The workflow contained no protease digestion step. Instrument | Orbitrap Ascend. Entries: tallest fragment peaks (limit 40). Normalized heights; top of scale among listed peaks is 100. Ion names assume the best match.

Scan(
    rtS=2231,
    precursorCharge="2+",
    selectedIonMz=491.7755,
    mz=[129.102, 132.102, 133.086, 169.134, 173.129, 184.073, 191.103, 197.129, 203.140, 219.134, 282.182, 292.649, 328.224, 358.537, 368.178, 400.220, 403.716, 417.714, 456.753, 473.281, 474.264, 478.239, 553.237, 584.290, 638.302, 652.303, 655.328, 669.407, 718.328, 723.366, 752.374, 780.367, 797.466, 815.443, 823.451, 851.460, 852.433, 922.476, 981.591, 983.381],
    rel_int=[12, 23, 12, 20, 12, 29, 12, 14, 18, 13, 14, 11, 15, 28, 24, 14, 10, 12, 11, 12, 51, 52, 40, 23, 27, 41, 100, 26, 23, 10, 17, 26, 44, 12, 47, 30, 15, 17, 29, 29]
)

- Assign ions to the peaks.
  132.102 = y1, 328.224 = y3, 669.407 = y6, 797.466 = y7, 584.290 = b5, 292.649 = b5^2, 655.328 = b6, 752.374 = b7, 638.302 = b6-NH3, 368.178 = b7-NH3^2, 417.714 = b8-NH3^2

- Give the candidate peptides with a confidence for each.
  ANQNRAPVL (confidence 0.99)

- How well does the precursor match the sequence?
  Error +0.9 ppm vs. calculated m/z 491.7751.

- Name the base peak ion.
  Ion: b6. m/z: 655.328. Corresponds to the first 6 residues (ANQNRA), charge 1+.

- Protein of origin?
  Enhancer of mRNA-decapping protein 3 (EDC3, Q96F86), residues 432 to 440.